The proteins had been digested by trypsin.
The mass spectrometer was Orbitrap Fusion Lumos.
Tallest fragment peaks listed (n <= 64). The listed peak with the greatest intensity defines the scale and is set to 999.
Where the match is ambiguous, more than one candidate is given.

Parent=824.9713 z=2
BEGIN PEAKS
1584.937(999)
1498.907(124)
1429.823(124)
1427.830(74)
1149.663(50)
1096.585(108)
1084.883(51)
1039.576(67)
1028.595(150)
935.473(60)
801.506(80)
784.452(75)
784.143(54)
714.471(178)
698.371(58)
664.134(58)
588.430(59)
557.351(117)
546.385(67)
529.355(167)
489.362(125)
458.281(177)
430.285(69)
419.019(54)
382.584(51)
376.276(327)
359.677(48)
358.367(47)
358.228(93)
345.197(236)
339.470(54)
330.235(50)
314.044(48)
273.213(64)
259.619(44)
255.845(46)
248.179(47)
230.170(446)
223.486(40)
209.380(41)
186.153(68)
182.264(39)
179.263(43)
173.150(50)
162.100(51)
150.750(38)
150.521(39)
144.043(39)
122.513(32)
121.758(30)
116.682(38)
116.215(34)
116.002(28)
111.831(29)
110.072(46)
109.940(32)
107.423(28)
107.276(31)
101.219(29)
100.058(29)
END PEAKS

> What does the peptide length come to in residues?
The peptide is 11 residues long.

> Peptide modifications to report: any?
Yes - a TMT 6/10/11-plex tag on the N-terminus, oxidation on M4 and a TMT 6/10/11-plex tag on K11.

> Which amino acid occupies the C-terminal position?
K = lysine.

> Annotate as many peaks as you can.
376.276 y1, 489.362 y2, 714.471 y4, 801.506 y5, 345.197 b1, 458.281 b2, 557.351 b3, 935.473 b7, 1028.595 y8-CH4SO, 1096.585 b9-CH4SO, 430.285 a2, 529.355 a3, 230.170 intact tag

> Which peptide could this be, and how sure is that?
[+229.1629]-DLVM[+15.9949]GSSPQLK[+229.1629]
Est. probability: 99%
Next best: none

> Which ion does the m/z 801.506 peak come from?
That's y5 at m/z 801.506, in other words the last 5 residues (SPQLK), charge 1+.

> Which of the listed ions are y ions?
y1, y2, y4 and y5.

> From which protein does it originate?
Sosondowah ankyrin repeat domain family member C (SOWAHC, A0A8P0NMA3), residues 216 to 226 (other genes whose proteins hold it: 2).